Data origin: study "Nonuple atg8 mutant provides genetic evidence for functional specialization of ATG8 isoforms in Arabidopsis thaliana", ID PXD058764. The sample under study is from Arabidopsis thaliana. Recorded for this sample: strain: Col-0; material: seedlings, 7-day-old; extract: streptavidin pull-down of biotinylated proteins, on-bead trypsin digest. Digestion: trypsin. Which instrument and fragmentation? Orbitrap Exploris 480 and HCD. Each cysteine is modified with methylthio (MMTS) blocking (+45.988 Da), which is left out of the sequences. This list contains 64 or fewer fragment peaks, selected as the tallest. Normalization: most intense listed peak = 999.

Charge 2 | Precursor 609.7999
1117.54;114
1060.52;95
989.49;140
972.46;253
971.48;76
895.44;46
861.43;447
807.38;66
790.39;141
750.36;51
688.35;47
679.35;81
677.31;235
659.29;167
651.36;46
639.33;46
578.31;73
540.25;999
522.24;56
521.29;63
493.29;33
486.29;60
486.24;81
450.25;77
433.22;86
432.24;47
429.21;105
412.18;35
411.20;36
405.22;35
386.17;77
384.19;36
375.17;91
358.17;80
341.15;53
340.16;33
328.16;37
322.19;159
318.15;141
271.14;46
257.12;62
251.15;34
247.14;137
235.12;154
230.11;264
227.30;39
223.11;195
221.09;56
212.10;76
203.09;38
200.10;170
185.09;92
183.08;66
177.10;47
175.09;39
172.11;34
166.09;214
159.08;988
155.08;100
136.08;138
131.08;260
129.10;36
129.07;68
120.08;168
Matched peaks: y1+ +F (166.09), y2+ +G (223.11), y3+ +Y (386.17), y5+ +PG (540.25), y6+ +H (677.31), y7+ +I (790.39), y8+ +A (861.43), y9+ +Q (989.49), y10+ +A (1060.52), y11+ +G (1117.54), b2+ +TG (159.08), b3+ +A (230.11), b4+ +Q (358.17), b5+ +A (429.21), b7+ +IH (679.35), y9-NH3+ (972.46), b3-H2O+ (212.10), b4-H2O+ (340.16), b4-NH3+ (341.15), b5-H2O+ (411.20), b5-NH3+ (412.18), a2+ (131.08), a7+ (651.36), internal GA (129.07), internal PG (155.08), internal AQ-CO (172.11), internal AQ (200.10), internal GY (221.09), internal HP (235.12), internal IH (251.15), internal GAQ (257.12), internal AQA (271.14), internal PGY (318.15), internal AIH (322.19), internal GAQA (328.16), internal PGYG (375.17), internal IHPG (405.22), internal QAIH (450.25), imm F (120.08), imm Y (136.08)
Match: TGAQAIHPGYGF [confident, 99%]
Monoisotopic mass: 1217.5829 Da; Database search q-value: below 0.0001; Neutral mass: 1217.585 Da; Peptide ends: one end was not made by the enzyme; Stretches of unproven order: P8-G9